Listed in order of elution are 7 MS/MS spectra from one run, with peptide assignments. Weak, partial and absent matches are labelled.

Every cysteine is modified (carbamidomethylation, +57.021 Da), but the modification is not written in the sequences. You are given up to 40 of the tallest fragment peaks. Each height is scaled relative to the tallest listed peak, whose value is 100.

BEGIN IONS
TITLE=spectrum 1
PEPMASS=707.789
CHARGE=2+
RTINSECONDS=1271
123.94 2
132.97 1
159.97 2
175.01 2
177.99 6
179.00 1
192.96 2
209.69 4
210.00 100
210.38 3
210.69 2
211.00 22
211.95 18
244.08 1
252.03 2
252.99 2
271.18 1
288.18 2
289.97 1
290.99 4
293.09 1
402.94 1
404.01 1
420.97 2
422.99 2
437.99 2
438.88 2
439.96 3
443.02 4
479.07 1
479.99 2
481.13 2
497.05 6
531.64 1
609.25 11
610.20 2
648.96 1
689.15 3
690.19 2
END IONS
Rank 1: no reliable match

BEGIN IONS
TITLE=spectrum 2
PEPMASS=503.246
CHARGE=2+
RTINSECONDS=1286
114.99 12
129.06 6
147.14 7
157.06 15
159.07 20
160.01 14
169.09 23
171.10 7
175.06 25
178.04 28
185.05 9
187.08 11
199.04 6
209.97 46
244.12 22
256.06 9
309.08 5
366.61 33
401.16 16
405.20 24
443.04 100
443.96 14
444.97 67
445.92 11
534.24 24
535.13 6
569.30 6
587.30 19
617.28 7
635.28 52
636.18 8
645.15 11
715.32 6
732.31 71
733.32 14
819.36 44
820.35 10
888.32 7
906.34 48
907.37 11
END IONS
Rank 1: VSSPTETER
Reliability: almost certain, 99%
Runners-up: n/a
Calculated monoisotopic mass: 1004.4775 Da
Intensity explained: 56%
Order not shown by the fragments: T7-E8
Ion assignments: 732.31 y6 | 635.28 y5 | 906.34 y8 | 819.36 y7 | 366.61 y6(2+) | 175.06 y1 | 405.20 y3 | 534.24 y4 | 169.09 b2-H2O | 159.07 a2 | 401.16 y7-H2O(2+) | 157.06 y1-H2O | 733.32 y6 M+1 | 907.37 y8 M+1 | 187.08 b2 | 820.35 y7 M+1 | 256.06 b3-H2O | 636.18 y5 M+1 | 888.32 y8-H2O | 617.28 y5-H2O | 715.32 y6-NH3 | 535.13 y4 M+1 | 309.08 y5-H2O(2+)

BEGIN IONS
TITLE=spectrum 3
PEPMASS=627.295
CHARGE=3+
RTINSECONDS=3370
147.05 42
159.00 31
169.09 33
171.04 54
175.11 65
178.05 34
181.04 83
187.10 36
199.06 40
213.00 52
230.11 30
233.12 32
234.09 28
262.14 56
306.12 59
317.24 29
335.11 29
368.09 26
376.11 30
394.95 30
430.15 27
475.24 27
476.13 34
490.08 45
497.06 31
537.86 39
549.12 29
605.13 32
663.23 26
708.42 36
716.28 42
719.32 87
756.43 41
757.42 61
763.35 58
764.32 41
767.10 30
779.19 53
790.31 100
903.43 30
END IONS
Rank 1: no confident match

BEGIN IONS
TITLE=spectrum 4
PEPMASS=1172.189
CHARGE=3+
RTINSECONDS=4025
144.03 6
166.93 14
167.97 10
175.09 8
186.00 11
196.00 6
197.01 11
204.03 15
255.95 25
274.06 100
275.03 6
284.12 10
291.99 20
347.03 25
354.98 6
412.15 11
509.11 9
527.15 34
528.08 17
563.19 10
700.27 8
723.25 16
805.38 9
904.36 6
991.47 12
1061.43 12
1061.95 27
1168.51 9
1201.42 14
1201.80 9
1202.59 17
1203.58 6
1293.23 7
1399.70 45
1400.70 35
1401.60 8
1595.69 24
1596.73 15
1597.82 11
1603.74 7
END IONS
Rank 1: unknown

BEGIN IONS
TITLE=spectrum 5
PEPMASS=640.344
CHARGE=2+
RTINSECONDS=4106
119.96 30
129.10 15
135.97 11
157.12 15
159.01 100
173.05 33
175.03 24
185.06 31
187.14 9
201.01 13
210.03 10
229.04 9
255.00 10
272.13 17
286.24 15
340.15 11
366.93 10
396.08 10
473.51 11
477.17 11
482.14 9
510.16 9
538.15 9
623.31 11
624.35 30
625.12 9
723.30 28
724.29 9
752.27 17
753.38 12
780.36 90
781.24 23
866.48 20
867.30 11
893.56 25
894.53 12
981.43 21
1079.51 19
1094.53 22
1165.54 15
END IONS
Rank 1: unassigned

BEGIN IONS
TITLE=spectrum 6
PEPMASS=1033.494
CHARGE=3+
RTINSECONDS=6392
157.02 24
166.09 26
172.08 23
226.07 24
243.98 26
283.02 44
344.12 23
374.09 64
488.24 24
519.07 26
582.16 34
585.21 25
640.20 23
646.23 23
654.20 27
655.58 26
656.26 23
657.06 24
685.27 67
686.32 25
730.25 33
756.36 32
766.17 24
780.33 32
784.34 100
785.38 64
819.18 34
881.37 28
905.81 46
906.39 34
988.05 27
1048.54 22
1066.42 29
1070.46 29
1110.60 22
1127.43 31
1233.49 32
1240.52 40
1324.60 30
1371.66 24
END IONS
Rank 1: unknown

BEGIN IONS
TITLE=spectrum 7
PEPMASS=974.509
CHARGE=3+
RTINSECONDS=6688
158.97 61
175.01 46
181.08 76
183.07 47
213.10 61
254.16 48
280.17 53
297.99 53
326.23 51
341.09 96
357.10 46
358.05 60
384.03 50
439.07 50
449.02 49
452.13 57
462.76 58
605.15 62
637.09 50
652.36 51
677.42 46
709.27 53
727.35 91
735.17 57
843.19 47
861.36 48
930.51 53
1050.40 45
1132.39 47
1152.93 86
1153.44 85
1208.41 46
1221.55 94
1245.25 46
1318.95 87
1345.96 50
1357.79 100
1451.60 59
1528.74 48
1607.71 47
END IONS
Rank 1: none found

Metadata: The proteins had been digested by trypsin. The peptide ions were fragmented by HCD. The fragment scans are low resolution (about ±0.5 m/z).